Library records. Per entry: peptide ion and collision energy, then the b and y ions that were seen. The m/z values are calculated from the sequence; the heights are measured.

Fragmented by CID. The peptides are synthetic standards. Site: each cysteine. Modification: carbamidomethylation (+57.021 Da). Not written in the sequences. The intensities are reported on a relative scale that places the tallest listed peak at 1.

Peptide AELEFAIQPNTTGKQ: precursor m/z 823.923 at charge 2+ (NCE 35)
745.384 = 1.000 (y7+),
774.403 = 0.601 (b7+),
902.462 = 0.536 (b8+),
873.442 = 0.331 (y8+),
661.319 = 0.260 (b6+),
986.527 = 0.242 (y9+),
1057.564 = 0.194 (y10+),
1204.632 = 0.124 (y11+),
723.883 = 0.095 (y13++),
1315.653 = 0.078 (b12+),
590.282 = 0.078 (b5+),
750.888 = 0.073 (b14++),
443.214 = 0.065 (b4+),
1214.605 = 0.056 (b11+),
1113.557 = 0.051 (b10+),
534.288 = 0.051 (y5+),
332.193 = 0.047 (y3+),
433.241 = 0.040 (y4+),
1333.675 = 0.033 (y12+),
667.341 = 0.028 (y12++),
1500.769 = 0.024 (b14+),
314.171 = 0.023 (b3+),
1372.674 = 0.021 (b13+),
788.404 = 0.018 (y14++),
648.331 = 0.017 (y6+),
602.820 = 0.017 (y11++),
999.515 = 0.015 (b9+),
373.196 = 0.014 (y7++),
275.171 = 0.009 (y2+),
529.285 = 0.005 (y10++),
1446.759 = 0.005 (y13+),
437.225 = 0.002 (y8++),
493.767 = 0.002 (y9++)

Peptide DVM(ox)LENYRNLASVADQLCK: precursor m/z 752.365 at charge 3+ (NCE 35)
734.350 = 1.000 (y6+),
668.322 = 0.772 (b11++),
920.451 = 0.568 (y8+),
974.975 = 0.482 (b17++),
663.313 = 0.463 (y5+),
796.891 = 0.414 (b14++),
632.803 = 0.387 (b10++),
991.488 = 0.211 (y9+),
711.838 = 0.190 (b12++),
833.419 = 0.186 (y7+),
947.478 = 0.140 (y16++),
826.415 = 0.107 (y14++),
890.936 = 0.099 (y15++),
307.143 = 0.096 (y2+),
718.308 = 0.084 (b6+),
548.286 = 0.083 (y4+),
576.261 = 0.075 (b9++),
761.372 = 0.068 (b13++),
604.265 = 0.062 (b5+),
420.228 = 0.060 (y3+),
1335.636 = 0.053 (b11+),
362.138 = 0.052 (b3+),
687.862 = 0.047 (y12++),
460.729 = 0.042 (y8++),
1037.472 = 0.039 (b8+),
769.393 = 0.035 (y13++),
1264.599 = 0.034 (b10+),
496.247 = 0.030 (y9++),
881.371 = 0.030 (b7+),
475.222 = 0.028 (b4+),
1151.515 = 0.024 (b9+),
519.240 = 0.021 (b8++),
1521.737 = 0.018 (b13+),
417.213 = 0.016 (y7++),
1422.668 = 0.015 (b12+),
609.811 = 0.014 (y11++),
1104.572 = 0.011 (y10+),
1218.615 = 0.011 (y11+),
552.790 = 0.009 (y10++),
1592.774 = 0.008 (b14+),
274.647 = 0.004 (y4++),
1070.530 = 0.004 (y18++),
1707.801 = 0.003 (b15+),
1374.716 = 0.003 (y12+),
332.160 = 0.002 (y5++),
1651.822 = 0.001 (y14+),
215.103 = 0.001 (b2+),
367.679 = 0.001 (y6++)

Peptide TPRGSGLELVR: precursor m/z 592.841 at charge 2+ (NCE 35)
798.410 = 1.000 (b8+),
830.473 = 0.973 (y8+),
387.229 = 0.939 (y7++),
387.271 = 0.939 (y3+),
493.791 = 0.835 (y9++),
1010.563 = 0.776 (b10+),
911.495 = 0.543 (b9+),
542.317 = 0.508 (y10++),
274.187 = 0.271 (y2+),
175.119 = 0.267 (y1+),
456.251 = 0.175 (b9++),
499.262 = 0.161 (b5+),
355.209 = 0.156 (b3+),
556.284 = 0.129 (b6+),
686.420 = 0.111 (y6+),
505.785 = 0.107 (b10++),
773.452 = 0.105 (y7+),
669.368 = 0.097 (b7+),
516.314 = 0.093 (y4+),
629.398 = 0.078 (y5+),
412.230 = 0.047 (b4+),
399.709 = 0.044 (b8++),
335.188 = 0.028 (b7++),
315.203 = 0.022 (y5++),
199.108 = 0.019 (b2+),
986.574 = 0.018 (y9+),
250.135 = 0.009 (b5++)

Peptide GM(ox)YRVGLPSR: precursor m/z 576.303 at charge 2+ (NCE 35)
547.792 = 1.000 (y9++),
793.403 = 0.863 (b7+),
529.309 = 0.810 (y5+),
628.378 = 0.695 (y6+),
474.275 = 0.675 (y8++),
977.487 = 0.665 (b9+),
359.204 = 0.600 (y3+),
524.229 = 0.382 (b4+),
175.119 = 0.371 (y1+),
623.297 = 0.289 (b5+),
472.288 = 0.252 (y4+),
680.318 = 0.211 (b6+),
890.455 = 0.204 (b8+),
489.247 = 0.203 (b9++),
262.151 = 0.168 (y2+),
392.743 = 0.163 (y7++),
397.205 = 0.138 (b7++),
368.127 = 0.104 (b3+),
312.152 = 0.084 (b5++),
947.542 = 0.082 (y8+),
205.064 = 0.077 (b2+)

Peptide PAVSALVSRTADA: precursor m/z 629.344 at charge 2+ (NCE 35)
620.300 = 1.000 (y6+),
584.820 = 0.997 (b12++),
832.452 = 0.516 (y8+),
719.368 = 0.477 (y7+),
990.521 = 0.327 (y10+),
903.489 = 0.278 (y9+),
527.306 = 0.259 (b11++),
539.319 = 0.233 (b6+),
1089.590 = 0.178 (y11+),
426.235 = 0.128 (b5+),
268.166 = 0.125 (b3+),
533.268 = 0.117 (y5+),
355.198 = 0.106 (b4+),
441.264 = 0.087 (b9++),
545.299 = 0.073 (y11++),
638.387 = 0.070 (b7+),
491.788 = 0.070 (b10++),
725.419 = 0.070 (b8+),
1053.605 = 0.049 (b11+),
881.520 = 0.049 (b9+),
982.568 = 0.040 (b10+),
452.248 = 0.030 (y9++),
495.764 = 0.024 (y10++),
377.167 = 0.023 (y4+),
1160.627 = 0.022 (y12+),
205.082 = 0.016 (y2+),
360.188 = 0.008 (y7++),
276.119 = 0.007 (y3+),
1168.632 = 0.004 (b12+),
169.097 = 0.001 (b2+)

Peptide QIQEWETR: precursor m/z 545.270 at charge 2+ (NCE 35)
405.209 = 1.000 (y3+),
591.289 = 0.887 (y4+),
720.331 = 0.609 (y5+),
848.390 = 0.478 (y6+),
276.167 = 0.450 (y2+),
424.698 = 0.319 (y6++),
242.150 = 0.114 (b2+),
175.119 = 0.059 (y1+),
370.208 = 0.054 (b3+),
814.373 = 0.051 (b6+),
481.241 = 0.051 (y7++),
499.251 = 0.047 (b4+),
685.330 = 0.034 (b5+),
296.148 = 0.018 (y4++),
360.669 = 0.012 (y5++),
961.474 = 0.009 (y7+),
915.421 = 0.009 (b7+)

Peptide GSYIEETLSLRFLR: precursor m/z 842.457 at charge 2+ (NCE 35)
503.314 = 1.000 (y8++),
1509.795 = 0.697 (b13+),
567.835 = 0.623 (y9++),
435.271 = 0.414 (y3+),
770.430 = 0.314 (y12++),
1249.642 = 0.306 (b11+),
688.898 = 0.266 (y11++),
1005.620 = 0.209 (y8+),
791.489 = 0.206 (y6+),
1396.711 = 0.161 (b12+),
632.356 = 0.148 (y10++),
813.946 = 0.146 (y13++),
308.124 = 0.135 (b3+),
704.457 = 0.107 (y5+),
904.573 = 0.101 (y7+),
1263.706 = 0.097 (y10+),
1134.663 = 0.087 (y9+),
780.341 = 0.077 (b7+),
591.373 = 0.075 (y4+),
550.251 = 0.073 (b5+),
288.203 = 0.071 (y2+),
421.208 = 0.068 (b4+),
679.293 = 0.063 (b6+),
452.790 = 0.040 (y7++),
980.457 = 0.038 (b9+),
1093.541 = 0.036 (b10+),
893.425 = 0.035 (b8+),
698.859 = 0.033 (b12++),
625.325 = 0.029 (b11++),
755.401 = 0.026 (b13++),
1376.790 = 0.025 (y11+),
1539.853 = 0.004 (y12+),
1626.885 = 0.001 (y13+)

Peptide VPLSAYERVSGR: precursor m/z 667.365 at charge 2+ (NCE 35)
617.831 = 1.000 (y11++),
574.342 = 0.195 (y5+),
512.762 = 0.120 (y9++),
418.241 = 0.107 (y4+),
1159.611 = 0.088 (b11+),
1137.601 = 0.074 (y10+),
760.388 = 0.065 (b7+),
916.489 = 0.060 (b8+),
1024.517 = 0.052 (y9+),
631.345 = 0.050 (b6+),
866.448 = 0.040 (y7+),
580.309 = 0.037 (b11++),
469.246 = 0.036 (y8++),
319.172 = 0.032 (y3+),
1102.589 = 0.030 (b10+),
937.485 = 0.028 (y8+),
468.282 = 0.027 (b5+),
310.213 = 0.026 (b3+),
397.245 = 0.024 (b4+),
1015.557 = 0.022 (b9+),
551.798 = 0.021 (b10++),
352.196 = 0.019 (y6++),
703.385 = 0.016 (y6+),
197.128 = 0.015 (b2+),
232.140 = 0.015 (y2+),
508.282 = 0.012 (b9++),
458.748 = 0.007 (b8++),
1234.654 = 0.006 (y11+)

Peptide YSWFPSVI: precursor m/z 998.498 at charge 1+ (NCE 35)
867.404 = 1.000 (b7+),
415.255 = 0.664 (y4+),
562.324 = 0.197 (y5+),
748.403 = 0.137 (y6+),
584.250 = 0.127 (b4+),
768.335 = 0.068 (b6+),
681.303 = 0.047 (b5+),
437.182 = 0.036 (b3+),
835.435 = 0.011 (y7+),
318.202 = 0.004 (y3+)

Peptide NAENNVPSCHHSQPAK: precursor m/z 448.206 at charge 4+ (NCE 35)
574.767 = 1.000 (y10++),
535.579 = 0.226 (y14+++),
543.216 = 0.214 (b5+),
530.293 = 0.182 (y5+),
383.514 = 0.136 (y10+++),
492.541 = 0.067 (b13+++),
492.565 = 0.067 (y13+++),
429.173 = 0.060 (b4+),
559.258 = 0.049 (y15+++),
526.241 = 0.038 (y9++),
186.087 = 0.026 (b2+),
416.536 = 0.025 (y11+++),
322.152 = 0.024 (y8+++),
402.709 = 0.020 (y7++),
624.301 = 0.018 (y11++),
158.105 = 0.016 (y3++),
443.261 = 0.016 (y4+),
454.551 = 0.013 (y12+++),
315.130 = 0.011 (b3+),
315.203 = 0.011 (y3+),
642.284 = 0.011 (b6+),
334.180 = 0.008 (y6++),
681.323 = 0.005 (y12++),
630.762 = 0.005 (b11++),
351.163 = 0.004 (y9+++),
738.344 = 0.004 (y13++),
739.337 = 0.003 (b7+),
482.725 = 0.003 (y8++),
265.650 = 0.003 (y5++),
147.113 = 0.003 (y1+),
218.150 = 0.001 (y2+),
667.352 = 0.001 (y6+),
222.134 = 0.001 (y4++),
223.122 = 0.001 (y6+++),
1247.595 = 0.001 (y11+)

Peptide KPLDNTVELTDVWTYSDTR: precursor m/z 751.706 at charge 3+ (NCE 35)
742.337 = 1.000 (y6+),
928.416 = 0.826 (y7+),
663.351 = 0.624 (b12++),
641.289 = 0.573 (y5+),
613.817 = 0.570 (b11++),
900.426 = 0.454 (y15++),
806.914 = 0.393 (b14++),
743.346 = 0.359 (y12++),
931.962 = 0.324 (b16++),
478.226 = 0.250 (y4+),
622.283 = 0.230 (y10++),
276.167 = 0.203 (y2+),
1027.484 = 0.137 (y8+),
391.194 = 0.125 (y3+),
464.712 = 0.109 (y7++),
556.303 = 0.109 (b10++),
1325.695 = 0.082 (b12+),
1142.511 = 0.079 (y9+),
1226.626 = 0.069 (b11+),
568.309 = 0.063 (b5+),
1010.552 = 0.060 (b9+),
897.468 = 0.059 (b8+),
505.779 = 0.054 (b9++),
1111.599 = 0.052 (b10+),
669.357 = 0.050 (b6+),
678.825 = 0.043 (y11++),
514.246 = 0.042 (y8++),
768.425 = 0.041 (b7+),
1243.559 = 0.039 (y10+),
454.266 = 0.039 (b4+),
1040.000 = 0.038 (b18++),
756.391 = 0.031 (b13++),
371.672 = 0.022 (y6++),
571.759 = 0.020 (y9++),
1485.686 = 0.018 (y12+),
1356.643 = 0.015 (y11+),
449.237 = 0.014 (b8++),
957.939 = 0.012 (y16++),
339.239 = 0.008 (b3+),
321.148 = 0.008 (y5++),
335.182 = 0.005 (b6++),
226.155 = 0.005 (b2+)

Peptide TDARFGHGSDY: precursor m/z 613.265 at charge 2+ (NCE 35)
505.228 = 1.000 (y9++),
522.728 = 0.721 (b10++),
785.369 = 0.170 (b7+),
465.215 = 0.111 (b9++),
591.289 = 0.071 (b5+),
421.699 = 0.063 (b8++),
393.188 = 0.056 (b7++),
297.108 = 0.053 (y2+),
648.310 = 0.052 (b6+),
842.390 = 0.048 (b8+),
578.221 = 0.048 (y5+),
444.220 = 0.042 (b4+),
782.310 = 0.041 (y7+),
441.162 = 0.031 (y4+),
635.242 = 0.024 (y6+),
562.741 = 0.022 (y10++),
1009.449 = 0.019 (y9+),
929.422 = 0.015 (b9+),
384.140 = 0.015 (y3+),
217.082 = 0.015 (b2+),
938.411 = 0.012 (y8+),
182.081 = 0.011 (y1+),
1044.449 = 0.004 (b10+),
288.119 = 0.003 (b3+),
469.709 = 0.003 (y8++),
1124.476 = 0.001 (y10+),
318.125 = 0.001 (y6++)